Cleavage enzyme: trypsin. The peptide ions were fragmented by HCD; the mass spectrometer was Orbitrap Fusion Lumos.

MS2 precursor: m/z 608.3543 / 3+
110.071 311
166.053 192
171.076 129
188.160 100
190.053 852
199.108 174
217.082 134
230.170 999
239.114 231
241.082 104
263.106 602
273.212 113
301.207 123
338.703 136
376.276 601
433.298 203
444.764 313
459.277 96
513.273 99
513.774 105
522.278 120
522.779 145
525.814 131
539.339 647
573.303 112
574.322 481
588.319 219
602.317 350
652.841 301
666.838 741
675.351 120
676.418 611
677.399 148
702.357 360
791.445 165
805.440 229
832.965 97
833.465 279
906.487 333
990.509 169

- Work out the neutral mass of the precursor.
  Computed: 1822.041 Da. Method: (m/z − 1.00728) × 3.

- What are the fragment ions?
  376.276 [y1 +K[+229.1629]], 433.298 [y2 +G], 676.418 [y5 +GSV], 791.445 [y6 +N[+0.9840]], 301.207 [b1 +[+229.1629]-A], 459.277 [b3 +SA], 675.351 [b5 +SE], 574.322 [b7++ +K[+229.1629]N[+0.9840]], 273.212 [a1], 230.170 [tag ion]

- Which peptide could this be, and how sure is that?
  * [+229.1629]-ASASEK[+229.1629]N[+0.9840]GSVGK[+229.1629] (confidence 98%)

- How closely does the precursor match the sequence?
  The theoretical m/z is 608.3541, which gives an error of +0.3 ppm.

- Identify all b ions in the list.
  b1, b3, b5 and b7.